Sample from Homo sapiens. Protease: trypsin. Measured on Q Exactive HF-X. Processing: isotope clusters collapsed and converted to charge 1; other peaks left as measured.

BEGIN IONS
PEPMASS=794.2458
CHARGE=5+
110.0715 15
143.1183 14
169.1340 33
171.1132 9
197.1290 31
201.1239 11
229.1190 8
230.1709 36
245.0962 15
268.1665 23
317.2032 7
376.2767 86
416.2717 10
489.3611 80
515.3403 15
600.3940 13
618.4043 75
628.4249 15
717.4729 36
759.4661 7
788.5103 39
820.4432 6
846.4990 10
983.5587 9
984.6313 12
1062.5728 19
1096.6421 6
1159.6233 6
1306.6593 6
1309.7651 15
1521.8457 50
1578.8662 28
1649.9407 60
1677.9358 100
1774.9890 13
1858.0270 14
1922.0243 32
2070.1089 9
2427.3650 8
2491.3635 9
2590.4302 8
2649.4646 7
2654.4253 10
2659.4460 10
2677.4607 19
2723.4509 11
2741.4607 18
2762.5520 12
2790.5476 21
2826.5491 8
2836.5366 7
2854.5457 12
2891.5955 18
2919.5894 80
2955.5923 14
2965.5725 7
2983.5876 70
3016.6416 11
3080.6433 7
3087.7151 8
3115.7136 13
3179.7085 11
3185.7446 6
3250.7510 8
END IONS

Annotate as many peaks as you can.
m/z 110.0715: H immonium
m/z 143.1183: int. LG-CO
m/z 169.1340: int. VP-CO
m/z 171.1132: int. LG
m/z 197.1290: int. VP
m/z 201.1239: int. SL
m/z 229.1190: int. VE
m/z 230.1709: whole tag
m/z 245.0962: int. PM(+15.99)
m/z 268.1665: int. PVA
m/z 317.2032: b1
m/z 376.2767: y1
m/z 416.2717: b2
m/z 489.3611: y2
m/z 515.3403: b3
m/z 600.3940: y3-H2O
m/z 618.4043: y3
m/z 628.4249: b4
m/z 717.4729: y4
m/z 759.4661: b5
m/z 788.5103: y5
m/z 820.4432: int. PDK(+229.16)YS
m/z 846.4990: b6
m/z 983.5587: b7
m/z 984.6313: y7
m/z 1096.6421: b8
m/z 1309.7651: b10
m/z 1521.8457: b12
m/z 1578.8662: b13
m/z 1649.9407: a14
m/z 1677.9358: b14
m/z 1774.9890: b15
m/z 1858.0270: b16-CH4SO
m/z 1922.0243: b16
m/z 2070.1089: b18-CH4SO
m/z 2427.3650: b19-CH4SO
m/z 2491.3635: b19
m/z 2590.4302: b20-CH4SO
m/z 2654.4253: b20
m/z 2677.4607: b21-CH4SO
m/z 2723.4509: b21-H2O
m/z 2741.4607: b21
m/z 2790.5476: b22-CH4SO
m/z 2826.5491: a22
m/z 2836.5366: b22-H2O
m/z 2854.5457: b22
m/z 2919.5894: b23-CH4SO
m/z 2955.5923: a23
m/z 2965.5725: b23-H2O
m/z 2983.5876: b23
m/z 3016.6416: b24-CH4SO
m/z 3080.6433: b24
m/z 3115.7136: b25-CH4SO
m/z 3179.7085: b25
m/z 3250.7510: b26

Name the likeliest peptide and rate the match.
(+229.16)-SVVLMSHLGRPDGVPM(+15.99)PDK(+229.16)YSLEPVAVELK(+229.16)
Assignment confidence: 0.99

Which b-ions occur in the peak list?
b1, b2, b3, b4, b5, b6, b7, b8, b10, b12, b13, b14, b15, b16, b19, b20, b21, b22, b23, b24, b25 and b26.

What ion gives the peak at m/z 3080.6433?
m/z 3080.6433, ion b24, the first 24 residues (SVVLMSHLGRPDGVPMPDKYSLEP), charge 1+.

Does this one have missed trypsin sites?
Missed cleavage count: 1; located after K19.

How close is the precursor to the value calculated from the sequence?
The m/z should be 794.2459 in theory, so the error is -0.1 ppm.